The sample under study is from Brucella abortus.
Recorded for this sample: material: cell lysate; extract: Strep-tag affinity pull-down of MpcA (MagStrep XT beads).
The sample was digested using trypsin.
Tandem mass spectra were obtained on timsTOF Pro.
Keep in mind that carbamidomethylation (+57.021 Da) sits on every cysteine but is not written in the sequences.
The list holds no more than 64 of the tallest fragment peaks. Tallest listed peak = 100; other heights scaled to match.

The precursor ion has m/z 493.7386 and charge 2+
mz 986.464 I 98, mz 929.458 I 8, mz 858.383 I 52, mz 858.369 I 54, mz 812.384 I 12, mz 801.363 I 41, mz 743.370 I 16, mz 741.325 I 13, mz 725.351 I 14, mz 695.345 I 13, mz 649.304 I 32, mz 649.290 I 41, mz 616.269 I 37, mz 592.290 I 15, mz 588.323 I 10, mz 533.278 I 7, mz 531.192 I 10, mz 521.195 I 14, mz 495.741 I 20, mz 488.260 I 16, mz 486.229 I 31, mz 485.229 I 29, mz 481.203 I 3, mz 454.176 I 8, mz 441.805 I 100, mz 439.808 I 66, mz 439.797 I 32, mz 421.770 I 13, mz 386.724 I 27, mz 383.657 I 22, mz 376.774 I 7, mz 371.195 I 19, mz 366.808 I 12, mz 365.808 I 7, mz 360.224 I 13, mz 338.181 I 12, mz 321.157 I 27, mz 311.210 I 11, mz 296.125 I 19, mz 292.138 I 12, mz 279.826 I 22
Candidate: KGGQYDYR
Match confidence: 98%
Other candidates: n/a
Modified residues: none
Chemical formula: C43H63N13O14
Calculated monoisotopic mass: 985.4617 Da
Precursor error: +0.9 ppm
Matched intensity: 26%
Cleavages seen: 3 of 7
Protein's organism: Brucella abortus
Observed mass: 985.463 Da
Ion assignments: 321.16 = y2-NH3, 338.18 = y2, 616.27 = y4, 649.29 = b6, 858.37 = y7, 986.46 = precursor